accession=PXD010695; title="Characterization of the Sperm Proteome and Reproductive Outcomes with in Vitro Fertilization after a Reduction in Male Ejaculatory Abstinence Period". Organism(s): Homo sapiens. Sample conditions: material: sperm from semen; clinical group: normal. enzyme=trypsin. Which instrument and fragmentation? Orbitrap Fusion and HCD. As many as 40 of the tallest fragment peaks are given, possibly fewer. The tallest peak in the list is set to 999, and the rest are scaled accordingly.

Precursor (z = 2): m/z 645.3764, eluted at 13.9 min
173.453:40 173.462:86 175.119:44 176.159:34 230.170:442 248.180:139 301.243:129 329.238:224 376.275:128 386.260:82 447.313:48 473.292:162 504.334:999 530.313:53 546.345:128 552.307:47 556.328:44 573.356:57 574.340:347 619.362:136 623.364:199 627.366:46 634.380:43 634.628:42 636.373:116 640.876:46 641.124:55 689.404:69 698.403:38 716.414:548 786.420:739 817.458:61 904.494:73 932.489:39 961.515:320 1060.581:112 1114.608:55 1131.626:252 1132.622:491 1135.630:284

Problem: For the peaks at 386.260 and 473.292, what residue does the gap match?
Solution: gap=87.032; residue=serine (S); residue mass=87.032

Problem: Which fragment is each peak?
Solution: y1 +K(+229.16) 376.275; y2 +A 447.313; y3 +G 504.334; y4 +N(+0.98) 619.362; y5 +P 716.414; y6 +T 817.458; y7 +S 904.494; y8 +G 961.515; b1 +(+229.16)-V 329.238; b2 +G 386.260; b3 +S 473.292; b4 +T 574.340; b6 +PN(+0.98) 786.420; b4-H2O 556.328; a1 301.243; a4 546.345; precursor-H2O(2+) 636.373; intact tag 230.170

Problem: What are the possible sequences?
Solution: (+229.16)-VGSTPN(+0.98)GAK(+229.16) (confident, 99%)

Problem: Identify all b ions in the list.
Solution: b1, b2, b3, b4 and b6.

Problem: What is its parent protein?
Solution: Signal transducing adapter molecule 2 (STAM2, O75886), residues 36 to 44.